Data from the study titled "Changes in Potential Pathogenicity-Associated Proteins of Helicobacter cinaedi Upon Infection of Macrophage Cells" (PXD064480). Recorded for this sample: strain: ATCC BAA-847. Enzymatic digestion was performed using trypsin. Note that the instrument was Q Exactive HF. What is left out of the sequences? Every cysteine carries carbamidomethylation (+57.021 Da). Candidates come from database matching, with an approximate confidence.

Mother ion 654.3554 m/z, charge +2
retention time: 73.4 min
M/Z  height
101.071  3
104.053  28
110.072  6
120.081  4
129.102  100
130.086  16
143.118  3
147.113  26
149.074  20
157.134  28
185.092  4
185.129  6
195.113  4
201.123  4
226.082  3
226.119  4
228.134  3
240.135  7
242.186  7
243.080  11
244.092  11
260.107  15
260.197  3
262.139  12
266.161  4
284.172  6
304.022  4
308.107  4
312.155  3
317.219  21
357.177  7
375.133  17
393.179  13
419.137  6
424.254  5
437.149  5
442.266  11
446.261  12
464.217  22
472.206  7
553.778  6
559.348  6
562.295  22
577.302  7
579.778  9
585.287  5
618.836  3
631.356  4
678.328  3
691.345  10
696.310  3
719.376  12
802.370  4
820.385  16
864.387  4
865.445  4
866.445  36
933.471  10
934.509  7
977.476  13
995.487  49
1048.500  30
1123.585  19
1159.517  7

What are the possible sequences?
ALKEFCIEGIK, probability 99%

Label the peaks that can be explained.
120.08 (imm F) | 129.10 (y_1-H2O) | 130.09 (y_1-NH3) | 147.11 (y_1) | 157.13 (a_2) | 185.13 (b_2) | 242.19 (y_2-H2O) | 260.20 (y_2) | 308.11 (int. FC) | 317.22 (y_3) | 419.14 (int. EFC-H2O) | 424.25 (b_4-H2O) | 437.15 (int. EFC) | 442.27 (b_4) | 446.26 (y_4) | 553.78 (y_9-NH3²⁺) | 559.35 (y_5) | 562.30 (y_9²⁺) | 618.84 (y_10²⁺) | 719.38 (y_6) | 866.45 (y_7) | 977.48 (y_8-H2O) | 995.49 (y_8) | 1123.59 (y_9)
Likely co-fragmented peptide: MQDIENIAMDK (2+), giving 260.11 (b_2) | 262.14 (y_2) | 375.13 (b_3) | 393.18 (y_3) | 464.22 (y_4) | 577.30 (y_5) | 691.35 (y_6) | 820.39 (y_7) | 933.47 (y_8) | 1048.50 (y_9)